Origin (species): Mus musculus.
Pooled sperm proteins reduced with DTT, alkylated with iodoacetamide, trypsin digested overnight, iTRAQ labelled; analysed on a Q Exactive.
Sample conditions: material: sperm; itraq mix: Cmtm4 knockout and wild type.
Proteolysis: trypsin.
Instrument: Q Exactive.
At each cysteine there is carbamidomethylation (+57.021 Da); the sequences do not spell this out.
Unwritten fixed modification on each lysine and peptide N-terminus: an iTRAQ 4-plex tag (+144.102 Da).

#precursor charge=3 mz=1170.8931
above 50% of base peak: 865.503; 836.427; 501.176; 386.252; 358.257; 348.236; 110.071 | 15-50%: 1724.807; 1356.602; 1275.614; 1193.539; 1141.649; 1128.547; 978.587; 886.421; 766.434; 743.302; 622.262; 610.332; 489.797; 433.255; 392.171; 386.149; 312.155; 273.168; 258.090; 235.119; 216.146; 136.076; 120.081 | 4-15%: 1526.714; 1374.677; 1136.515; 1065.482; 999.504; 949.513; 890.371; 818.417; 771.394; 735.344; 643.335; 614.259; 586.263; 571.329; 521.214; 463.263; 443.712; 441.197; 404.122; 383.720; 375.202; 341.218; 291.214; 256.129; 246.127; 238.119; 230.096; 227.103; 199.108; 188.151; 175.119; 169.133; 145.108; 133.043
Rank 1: AGLPCQDLEFVQFHPTGIYGAGCLITEGCR (firm)
Mods: only the fixed ones; Chemical formula: C151[13C]3H236N41[15N]O46S3; Monoisotopic mass: 3509.6652 Da; Mass error: -2.2 ppm; Share of listed intensity explained: 64%; Protein: Succinate dehydrogenase [ubiquinone] flavoprotein subunit, mitochondrial (Sdha, Q8K2B3); Protein's organism: Mus musculus; Neutral mass: 3509.657 Da
Labelled peaks: 110.071 [imm(H)], 120.081 [imm(F)], 133.043 [imm(C(cam))], 136.076 [imm(Y)], 145.108 [tag ion], 175.119 [y1], 188.151 [a1], 199.108 [internal PT], 216.146 [b1], 230.096 [internal PC-CO], 235.119 [internal HP], 238.119 [internal PTG-H2O], 256.129 [internal PTG], 258.090 [internal PC], 273.168 [b2], 358.257 [a3], 375.202 [internal FVQ], 386.149 [internal PCQ], 386.252 [b3], 392.171 [y3], 404.122 [internal CQD], 501.176 [internal PCQD], 521.214 [y4], 614.259 [internal PCQDL], 622.262 [y5], 643.335 [b5], 735.344 [y6], 743.302 [internal PCQDLE], 771.394 [b6], 886.421 [b7], 999.504 [b8], 1065.482 [y9], 1128.547 [b9], 1136.515 [y10], 1193.539 [y11], 1275.614 [b10], 1356.602 [y12], 1374.677 [b11], 1526.714 [y14], 1724.807 [y16]